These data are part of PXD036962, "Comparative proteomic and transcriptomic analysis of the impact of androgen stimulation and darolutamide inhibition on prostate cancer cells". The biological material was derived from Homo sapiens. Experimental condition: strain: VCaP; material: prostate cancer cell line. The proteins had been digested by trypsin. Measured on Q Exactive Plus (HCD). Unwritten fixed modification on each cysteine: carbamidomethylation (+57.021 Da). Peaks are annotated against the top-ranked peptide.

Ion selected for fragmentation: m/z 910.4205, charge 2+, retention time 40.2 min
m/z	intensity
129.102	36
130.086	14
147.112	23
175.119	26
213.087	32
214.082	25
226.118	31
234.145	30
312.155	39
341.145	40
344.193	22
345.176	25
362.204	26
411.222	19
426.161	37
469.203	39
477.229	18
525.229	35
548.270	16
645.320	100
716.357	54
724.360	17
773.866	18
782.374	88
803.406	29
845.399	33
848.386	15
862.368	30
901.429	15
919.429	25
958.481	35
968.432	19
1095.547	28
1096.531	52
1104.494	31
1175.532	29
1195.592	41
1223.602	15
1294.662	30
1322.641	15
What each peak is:
- 645.320: y6+
- 782.374: y14++
- 716.357: y7+
- 341.145: int(PQD)
- 469.203: int(PQDQ)
- 129.102: y1-H2O+
- 958.481: y9+
- 845.399: y8+
- 1104.494: b9+
- 226.118: int(PQ)
- 234.145: y2+
- 862.368: b7+
- 1175.532: b10+
- 1095.547: y10+
- 362.204: y3+
- 345.176: y3-NH3+
- 147.112: y1+
- 344.193: y3-H2O+
- 411.222: int(LEAP)
- 773.866: y14-NH3++
- 477.229: y4+
- 548.270: y5+
- 1223.602: y11+
- 901.429: p-H2O++
- 130.086: y1-NH3+
Match: [Formyl]-EVPQDQHLEAPADQSK 85%; else another sequence or form 15%
Modified residues: formylation on the N-terminus
Molecular formula: C76H118N22O30
Theoretical neutral mass: 1818.8384 Da
Matched intensity: 65%
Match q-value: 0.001
Protein match: Small ribosomal subunit protein mS23 (MRPS23, Q9Y3D9)
Position in protein: 170-185
Neutral mass: 1818.826 Da
Residues the ladder does not order: E1-V2, P3-D5